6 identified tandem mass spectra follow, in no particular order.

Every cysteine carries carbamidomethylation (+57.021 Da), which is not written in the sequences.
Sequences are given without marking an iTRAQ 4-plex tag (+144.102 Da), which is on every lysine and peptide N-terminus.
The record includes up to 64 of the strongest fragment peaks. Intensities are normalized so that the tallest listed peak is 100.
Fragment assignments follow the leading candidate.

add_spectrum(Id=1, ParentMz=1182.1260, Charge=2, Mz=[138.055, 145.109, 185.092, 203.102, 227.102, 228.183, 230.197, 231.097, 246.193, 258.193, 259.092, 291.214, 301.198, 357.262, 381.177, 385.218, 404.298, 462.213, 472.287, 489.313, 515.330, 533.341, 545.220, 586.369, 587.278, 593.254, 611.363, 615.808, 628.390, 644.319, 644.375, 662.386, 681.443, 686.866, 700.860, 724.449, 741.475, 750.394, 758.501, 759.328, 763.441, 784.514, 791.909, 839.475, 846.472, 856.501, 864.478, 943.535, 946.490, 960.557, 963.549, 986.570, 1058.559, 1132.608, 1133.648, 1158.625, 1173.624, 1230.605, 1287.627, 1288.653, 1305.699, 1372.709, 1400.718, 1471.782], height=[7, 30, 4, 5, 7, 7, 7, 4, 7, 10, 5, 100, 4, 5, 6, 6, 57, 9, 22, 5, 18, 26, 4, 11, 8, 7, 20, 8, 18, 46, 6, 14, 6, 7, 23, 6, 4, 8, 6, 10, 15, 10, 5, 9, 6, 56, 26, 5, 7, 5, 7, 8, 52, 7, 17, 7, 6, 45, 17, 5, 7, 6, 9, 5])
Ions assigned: 291.214: y1 +K, 404.298: y2 +L, 533.341: y3 +E, 662.386: y4 +E, 864.478: y6 +TT, 963.549: y7 +V, 1133.648: y9 +GL, 1305.699: y11 +GD, 946.490: y16++, 258.193: b1 +I, 357.262: b2 +V, 472.287: b3 +D, 628.390: b4 +R, 741.475: b5 +I, 856.501: b6 +D, 943.535: b7 +S, 1058.559: b8 +D, 1230.605: b10 +GD, 615.808: b10++, 1287.627: b11 +G, 644.319: b11++, 1400.718: b12 +L, 700.860: b12++, 750.394: b13++ +V, 515.330: y3-H2O, 644.375: y4-H2O, 846.472: y6-H2O, 611.363: b4-NH3, 724.449: b5-NH3, 839.475: b6-NH3, 791.909: b14-H2O++, 230.197: a1, 1372.709: a12, 1173.624: parent-NH3++, 185.092: TT-H2O internal, 203.102: TT internal, 231.097: TE internal, 259.092: EE internal, 385.218: DRI internal, 145.109: intact tag
Top hit: IVDRIDSDGDGLVTTEELK
Confidence: firm, 99%
Mods: only the fixed ones | Error: -4.1 ppm | Cleavages seen: 16 of 18 | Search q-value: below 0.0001 | Protein: Reticulocalbin-1 (Rcn1, Q05186) | Measured neutral mass: 2362.237 Da

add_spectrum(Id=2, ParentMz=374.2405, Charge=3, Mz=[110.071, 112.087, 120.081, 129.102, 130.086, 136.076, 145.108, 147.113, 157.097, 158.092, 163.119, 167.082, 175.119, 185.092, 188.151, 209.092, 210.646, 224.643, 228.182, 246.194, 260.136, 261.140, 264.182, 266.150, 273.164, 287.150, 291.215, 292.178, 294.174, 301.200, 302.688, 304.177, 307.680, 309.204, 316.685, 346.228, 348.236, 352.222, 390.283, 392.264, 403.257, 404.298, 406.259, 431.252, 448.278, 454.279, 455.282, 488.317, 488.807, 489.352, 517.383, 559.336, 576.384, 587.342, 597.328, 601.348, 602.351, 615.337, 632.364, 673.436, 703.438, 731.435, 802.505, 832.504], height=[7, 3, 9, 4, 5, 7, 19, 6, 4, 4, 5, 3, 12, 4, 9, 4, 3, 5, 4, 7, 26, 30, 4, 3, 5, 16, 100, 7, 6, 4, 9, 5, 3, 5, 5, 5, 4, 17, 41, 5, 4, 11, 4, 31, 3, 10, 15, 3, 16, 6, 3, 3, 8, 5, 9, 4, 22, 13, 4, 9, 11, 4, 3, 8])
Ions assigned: 291.215: y1 +K, 390.283: y2 +V, 489.352: y3 +V, 576.384: y4 +S, 673.436: y5 +P, 292.178: b1 +F, 448.278: b2 +R, 224.643: b2++, 632.364: b4 +PS, 316.685: b4++, 731.435: b5 +V, 431.252: b2-NH3, 615.337: b4-NH3, 307.680: b4-H2O++, 264.182: a1, 703.438: a5, 157.097: PS-CO internal, 167.082: PS-H2O internal, 185.092: PS internal, 112.087: imm. R-NH3, 120.081: imm. F, 145.108: intact tag
Top hit: FRPSVVK
Confidence: firm, 99%
Mods: only the fixed ones | Error: -1.0 ppm | Cleavages seen: 6 of 6 | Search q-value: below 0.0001 | Protein: Dynein light chain Tctex-type protein 2B (Dynlt2b, Q9CQ66) | Measured neutral mass: 1119.700 Da

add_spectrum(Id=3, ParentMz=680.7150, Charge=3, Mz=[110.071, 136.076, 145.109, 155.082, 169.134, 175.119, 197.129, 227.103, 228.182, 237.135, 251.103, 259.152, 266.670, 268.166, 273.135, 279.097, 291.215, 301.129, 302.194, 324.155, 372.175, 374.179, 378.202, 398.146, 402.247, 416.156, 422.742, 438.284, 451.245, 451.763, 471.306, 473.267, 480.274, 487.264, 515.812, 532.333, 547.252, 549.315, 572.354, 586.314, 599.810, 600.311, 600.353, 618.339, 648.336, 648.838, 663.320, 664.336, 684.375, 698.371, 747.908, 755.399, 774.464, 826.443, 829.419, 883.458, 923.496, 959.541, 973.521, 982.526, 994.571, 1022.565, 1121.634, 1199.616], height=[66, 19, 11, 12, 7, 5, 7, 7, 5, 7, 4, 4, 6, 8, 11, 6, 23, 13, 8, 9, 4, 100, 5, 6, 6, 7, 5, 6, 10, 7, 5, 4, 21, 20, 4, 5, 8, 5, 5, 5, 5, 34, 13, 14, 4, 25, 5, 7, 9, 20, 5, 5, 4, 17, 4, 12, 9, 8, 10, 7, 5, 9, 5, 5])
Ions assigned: 175.119: y1 +R, 618.339: y5, 755.399: y6 +H, 378.202: y6++, 826.443: y7 +A, 883.458: y8 +G, 982.526: y9 +V, 532.333: b2 +KD, 266.670: b2++, 774.464: b4 +LE, 451.763: b5++ +Q, 959.541: b6 +G, 480.274: b6++, 110.071: imm. H, 145.109: intact tag
Top hit: KDLEQGVVGAHGLLCR
Confidence: firm, 99%
Mods: only the fixed ones | Error: +2.1 ppm | Cleavages seen: 10 of 15 | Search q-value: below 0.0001 | Protein: Glyoxylate reductase/hydroxypyruvate reductase (Grhpr, Q91Z53) | Measured neutral mass: 2039.123 Da

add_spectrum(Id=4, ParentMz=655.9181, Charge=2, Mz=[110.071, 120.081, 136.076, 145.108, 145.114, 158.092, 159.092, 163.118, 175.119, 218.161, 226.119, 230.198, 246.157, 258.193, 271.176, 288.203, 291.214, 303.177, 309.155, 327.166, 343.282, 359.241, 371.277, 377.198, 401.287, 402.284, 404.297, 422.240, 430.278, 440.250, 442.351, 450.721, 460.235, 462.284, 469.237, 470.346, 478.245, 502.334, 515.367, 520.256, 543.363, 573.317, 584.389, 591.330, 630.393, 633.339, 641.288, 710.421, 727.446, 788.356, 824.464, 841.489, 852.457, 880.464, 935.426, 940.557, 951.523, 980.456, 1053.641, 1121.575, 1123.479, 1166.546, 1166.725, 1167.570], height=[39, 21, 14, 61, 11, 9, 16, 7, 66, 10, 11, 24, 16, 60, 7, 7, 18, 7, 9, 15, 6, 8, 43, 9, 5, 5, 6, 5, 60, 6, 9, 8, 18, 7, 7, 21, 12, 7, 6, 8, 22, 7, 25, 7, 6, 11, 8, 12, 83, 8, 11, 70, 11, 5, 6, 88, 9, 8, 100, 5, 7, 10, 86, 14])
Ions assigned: 175.119: y1 +R, 288.203: y2 +L, 401.287: y3 +I, 502.334: y4 +T, 630.393: y5 +Q, 727.446: y6 +P, 841.489: y7 +N, 940.557: y8 +V, 1053.641: y9 +I, 258.193: b1 +I, 371.277: b2 +I, 470.346: b3 +V, 584.389: b4 +N, 158.092: y1-NH3, 271.176: y2-NH3, 710.421: y6-NH3, 824.464: y7-NH3, 230.198: a1, 343.282: a2, 442.351: a3, 226.119: PQ internal, 309.155: PQT-H2O internal, 327.166: PQT internal, 440.250: PQTI internal, 145.108: intact tag
Top hit: IIVNPQTILR
Confidence: firm, 99%
Mods: only the fixed ones | Error: +1.0 ppm | Cleavages seen: 9 of 9 | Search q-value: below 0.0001 | Protein: Large ribosomal subunit protein bL21m (Mrpl21, Q9D1N9) | Measured neutral mass: 1309.822 Da

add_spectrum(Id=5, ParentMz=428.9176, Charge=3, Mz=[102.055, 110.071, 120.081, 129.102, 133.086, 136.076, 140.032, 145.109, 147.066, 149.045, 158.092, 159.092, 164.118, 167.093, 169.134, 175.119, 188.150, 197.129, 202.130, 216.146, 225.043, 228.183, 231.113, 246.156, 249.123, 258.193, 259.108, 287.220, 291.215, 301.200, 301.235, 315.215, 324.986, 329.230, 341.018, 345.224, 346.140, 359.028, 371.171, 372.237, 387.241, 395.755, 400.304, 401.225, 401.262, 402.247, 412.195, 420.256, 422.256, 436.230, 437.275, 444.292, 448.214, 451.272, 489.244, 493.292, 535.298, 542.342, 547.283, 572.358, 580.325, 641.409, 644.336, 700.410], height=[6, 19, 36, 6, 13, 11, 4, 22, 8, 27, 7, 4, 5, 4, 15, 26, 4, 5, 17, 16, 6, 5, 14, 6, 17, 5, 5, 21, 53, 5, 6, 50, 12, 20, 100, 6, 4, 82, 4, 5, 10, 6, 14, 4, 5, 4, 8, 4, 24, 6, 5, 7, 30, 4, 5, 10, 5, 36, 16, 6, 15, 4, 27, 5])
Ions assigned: 175.119: y1 +R, 448.214: y4 +GSE, 547.283: y5 +V, 644.336: y6 +P, 202.130: b1 +G, 315.215: b2 +I, 542.342: b4 +IN, 641.409: b5 +V, 158.092: y1-NH3, 287.220: a2, 400.304: a3, 102.055: imm. E, 145.109: intact tag
Top hit: GIINVPVGSER
Confidence: firm, 99%
Mods: only the fixed ones | Error: -0.7 ppm | Cleavages seen: 7 of 10 | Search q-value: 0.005 | Protein: Golgi membrane protein 1 (Golm1, Q91XA2) | Measured neutral mass: 1283.731 Da

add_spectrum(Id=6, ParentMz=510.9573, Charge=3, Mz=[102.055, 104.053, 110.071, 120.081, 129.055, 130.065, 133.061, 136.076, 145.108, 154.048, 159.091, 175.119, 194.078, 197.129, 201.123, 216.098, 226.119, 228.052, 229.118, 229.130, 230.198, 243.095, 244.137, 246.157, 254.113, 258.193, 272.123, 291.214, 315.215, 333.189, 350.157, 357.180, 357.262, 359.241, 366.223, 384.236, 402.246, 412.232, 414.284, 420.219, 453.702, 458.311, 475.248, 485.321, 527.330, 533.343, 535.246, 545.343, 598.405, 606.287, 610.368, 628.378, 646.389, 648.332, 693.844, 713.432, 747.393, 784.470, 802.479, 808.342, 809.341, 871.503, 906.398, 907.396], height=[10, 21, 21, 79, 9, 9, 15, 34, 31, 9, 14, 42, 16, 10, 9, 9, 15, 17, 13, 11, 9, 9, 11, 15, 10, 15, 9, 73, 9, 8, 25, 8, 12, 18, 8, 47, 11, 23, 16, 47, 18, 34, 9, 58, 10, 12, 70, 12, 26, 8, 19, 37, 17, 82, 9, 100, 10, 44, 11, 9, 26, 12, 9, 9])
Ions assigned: 175.119: y1 +R, 246.157: y2 +A, 333.189: y3 +S, 420.219: y4 +S, 535.246: y5 +D, 648.332: y6 +L, 747.393: y7 +V, 258.193: b1 +L, 357.262: b2 +V, 414.284: b3 +G, 485.321: b4 +A, 598.405: b5 +L, 713.432: b6 +D, 784.470: b7 +A, 229.130: y2-NH3, 230.198: a1, 357.180: GALD internal, 145.108: intact tag
Top hit: LVGALDAVLDSSAR
Confidence: firm, 99%
Mods: only the fixed ones | Error: -2.2 ppm | Cleavages seen: 13 of 13 | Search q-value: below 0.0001 | Protein: TBC1 domain family member 8 (Tbc1d8, Q9Z1A9) | Measured neutral mass: 1529.850 Da

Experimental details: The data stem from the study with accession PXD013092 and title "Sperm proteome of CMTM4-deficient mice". In terms of species, the sample is from Mus musculus. Conditions of this sample: material: sperm; itraq mix: Cmtm4 knockout and wild type. Digest: trypsin. The spectra were recorded on Q Exactive.